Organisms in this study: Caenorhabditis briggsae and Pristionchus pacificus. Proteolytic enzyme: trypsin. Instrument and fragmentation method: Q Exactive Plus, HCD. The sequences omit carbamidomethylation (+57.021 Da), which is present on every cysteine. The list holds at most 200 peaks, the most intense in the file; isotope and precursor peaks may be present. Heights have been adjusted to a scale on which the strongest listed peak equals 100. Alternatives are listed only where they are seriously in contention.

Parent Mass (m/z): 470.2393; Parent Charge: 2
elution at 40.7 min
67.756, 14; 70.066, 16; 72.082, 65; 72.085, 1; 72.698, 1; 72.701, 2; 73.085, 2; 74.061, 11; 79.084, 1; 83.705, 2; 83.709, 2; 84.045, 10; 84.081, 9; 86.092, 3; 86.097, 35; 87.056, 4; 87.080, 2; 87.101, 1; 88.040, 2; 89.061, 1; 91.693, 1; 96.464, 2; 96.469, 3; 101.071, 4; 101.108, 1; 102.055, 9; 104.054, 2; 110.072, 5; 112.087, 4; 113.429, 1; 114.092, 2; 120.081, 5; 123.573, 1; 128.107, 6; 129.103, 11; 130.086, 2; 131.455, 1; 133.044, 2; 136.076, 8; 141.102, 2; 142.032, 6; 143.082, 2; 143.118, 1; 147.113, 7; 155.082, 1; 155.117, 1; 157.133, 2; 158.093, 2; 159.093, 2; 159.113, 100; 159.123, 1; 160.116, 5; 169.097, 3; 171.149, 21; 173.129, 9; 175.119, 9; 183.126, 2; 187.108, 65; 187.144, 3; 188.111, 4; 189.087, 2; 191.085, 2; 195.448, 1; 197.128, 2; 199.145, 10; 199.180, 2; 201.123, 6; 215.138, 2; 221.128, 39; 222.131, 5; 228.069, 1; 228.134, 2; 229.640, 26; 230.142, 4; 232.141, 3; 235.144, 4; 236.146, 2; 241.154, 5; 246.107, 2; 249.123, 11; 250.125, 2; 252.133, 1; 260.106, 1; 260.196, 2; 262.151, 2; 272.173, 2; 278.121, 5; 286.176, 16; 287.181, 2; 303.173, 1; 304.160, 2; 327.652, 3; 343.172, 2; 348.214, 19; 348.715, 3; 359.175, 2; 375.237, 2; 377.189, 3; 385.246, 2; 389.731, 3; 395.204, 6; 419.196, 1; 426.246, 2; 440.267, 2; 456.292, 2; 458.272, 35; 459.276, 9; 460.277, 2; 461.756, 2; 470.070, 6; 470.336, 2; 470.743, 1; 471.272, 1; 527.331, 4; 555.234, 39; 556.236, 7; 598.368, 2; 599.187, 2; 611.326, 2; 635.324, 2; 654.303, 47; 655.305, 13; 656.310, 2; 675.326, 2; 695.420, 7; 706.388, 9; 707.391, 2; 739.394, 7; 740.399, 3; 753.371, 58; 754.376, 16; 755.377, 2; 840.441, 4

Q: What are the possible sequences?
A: SVVVCYGR
Reliability: 0.99

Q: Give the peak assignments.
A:
m/z 159.113: a2
m/z 72.082: imm. V
m/z 187.108: b2
m/z 753.371: y6
m/z 654.303: y5
m/z 555.234: y4
m/z 171.149: VV-CO internal
m/z 286.176: b3
m/z 754.376: y6 13C
m/z 655.305: y5 13C
m/z 199.145: VV internal
m/z 175.119: y1
m/z 136.076: imm. Y
m/z 556.236: y4 13C
m/z 395.204: y3
m/z 160.116: a2 13C
m/z 278.121: y4^2
m/z 188.111: b2 13C
m/z 112.087: imm. R-NH3
m/z 377.189: y6^2
m/z 327.652: y5^2
m/z 169.097: b2-H2O
m/z 232.141: y2
m/z 755.377: y6 13C2
m/z 287.181: b3 13C
m/z 359.175: VVC internal
m/z 385.246: b4
m/z 133.044: imm. C(cam)
m/z 158.093: y1-NH3
m/z 656.310: y5 13C2
m/z 260.106: VC internal

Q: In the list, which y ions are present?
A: y1, y2, y3, y4, y5 and y6.

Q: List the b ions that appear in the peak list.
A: b2, b3 and b4.